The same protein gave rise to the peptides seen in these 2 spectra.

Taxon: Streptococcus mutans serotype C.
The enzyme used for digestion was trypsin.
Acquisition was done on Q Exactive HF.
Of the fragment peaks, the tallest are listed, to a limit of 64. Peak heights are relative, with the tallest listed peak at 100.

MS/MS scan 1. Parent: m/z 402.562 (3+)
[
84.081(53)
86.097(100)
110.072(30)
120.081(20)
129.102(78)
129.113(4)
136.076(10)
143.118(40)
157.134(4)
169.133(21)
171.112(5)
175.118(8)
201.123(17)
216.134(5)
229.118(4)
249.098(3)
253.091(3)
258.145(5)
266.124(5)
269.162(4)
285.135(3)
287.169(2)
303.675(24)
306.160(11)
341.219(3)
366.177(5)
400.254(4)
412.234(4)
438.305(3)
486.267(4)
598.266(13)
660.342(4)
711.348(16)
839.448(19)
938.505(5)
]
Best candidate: GIPVKLYEMR - 99%
Explained peaks: {"Imm-K-NH3": 84.081, "Imm-L/I": 86.097, "Imm-R": 129.113, "Imm-Y": 136.076, "a2": 143.118, "b2": 171.112, "y1": 175.118, "y2": 306.160, "internal IPVK": 438.305, "y4": 598.266, "y5": 711.348, "y6": 839.448, "y7": 938.505}

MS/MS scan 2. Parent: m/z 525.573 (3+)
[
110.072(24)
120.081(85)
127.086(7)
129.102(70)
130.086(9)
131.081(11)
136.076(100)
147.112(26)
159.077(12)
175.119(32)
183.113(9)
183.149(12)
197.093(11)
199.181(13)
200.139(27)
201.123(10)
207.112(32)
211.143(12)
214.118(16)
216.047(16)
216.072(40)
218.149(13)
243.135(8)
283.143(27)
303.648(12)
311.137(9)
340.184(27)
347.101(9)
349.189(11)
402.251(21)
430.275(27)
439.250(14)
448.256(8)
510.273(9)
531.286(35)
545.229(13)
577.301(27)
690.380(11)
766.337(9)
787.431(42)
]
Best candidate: YFEGC[Carbamidomethyl]MPIEVMAK - 99%
Explained peaks: {"Imm-F": 120.081, "y1-H2O": 129.102, "y1-NH3": 130.086, "Imm-Y": 136.076, "y1": 147.112, "internal PI-CO": 183.149, "y2-H2O": 200.139, "y2-NH3": 201.123, "internal PI": 211.143, "y2": 218.149, "a2": 283.143, "b2": 311.137, "internal PIE": 340.184, "internal EGC[Carbamidomethyl]": 347.101, "y3": 349.189, "internal PIEV": 439.250, "y4": 448.256, "y5": 577.301, "y6": 690.380, "y7": 787.431}

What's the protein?
Methylenetetrahydrofolate--tRNA-(uracil-5-)-methyltransferase TrmFO (trmFO, P05428).

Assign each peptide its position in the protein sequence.
GIPVKLYEMR (26-35), YFEGCMPIEVMAK (223-235).

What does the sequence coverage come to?
Sequence coverage: 23/444 residues, 5%.